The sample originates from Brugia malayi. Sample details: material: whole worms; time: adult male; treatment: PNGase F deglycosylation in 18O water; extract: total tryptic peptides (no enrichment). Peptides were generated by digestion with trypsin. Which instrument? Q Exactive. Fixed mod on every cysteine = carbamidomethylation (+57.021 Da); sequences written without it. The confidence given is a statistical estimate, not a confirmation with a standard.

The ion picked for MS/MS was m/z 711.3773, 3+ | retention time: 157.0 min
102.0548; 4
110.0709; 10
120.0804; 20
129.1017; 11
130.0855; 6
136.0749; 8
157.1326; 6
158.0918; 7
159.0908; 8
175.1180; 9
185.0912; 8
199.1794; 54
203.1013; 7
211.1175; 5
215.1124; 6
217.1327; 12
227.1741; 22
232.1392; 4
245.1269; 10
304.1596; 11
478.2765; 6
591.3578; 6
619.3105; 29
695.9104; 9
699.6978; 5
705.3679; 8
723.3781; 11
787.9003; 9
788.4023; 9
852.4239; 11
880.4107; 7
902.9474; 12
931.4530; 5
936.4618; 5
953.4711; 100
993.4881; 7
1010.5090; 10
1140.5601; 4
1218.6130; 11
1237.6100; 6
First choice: IITTEEARPNETWIFVGR (99%)
Mods: none
Elemental formula: C96H150N26O29
Monoisotopic mass: 2131.1062 Da
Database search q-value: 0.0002
Source protein: GDP-L-fucose synthase (Bma-ger-1, A0A7I4KKT4)
Residues: 38-55
Order not shown by the fragments: A7-R8, P9-W13, F15-V16
Interpreted peaks: {"y1": 175.1180, "y2": 232.1392, "y4": 478.2765, "y5": 591.3578, "y10": 1218.6130, "y12 2+": 723.3781, "y13 2+": 787.9003, "y14 2+": 852.4239, "y15 2+": 902.9474, "y16 2+": 953.4711, "b2": 227.1741, "y1-NH3": 158.0918, "y2-NH3": 215.1124, "b11-NH3": 1237.6100, "a2": 199.1794, "parent-H2O 3+": 705.3679, "int(TT-H2O)": 185.0912, "int(TT)": 203.1013, "immonium E": 102.0548, "immonium F": 120.0804, "immonium W": 159.0908, "y13 2+ isotope": 788.4023}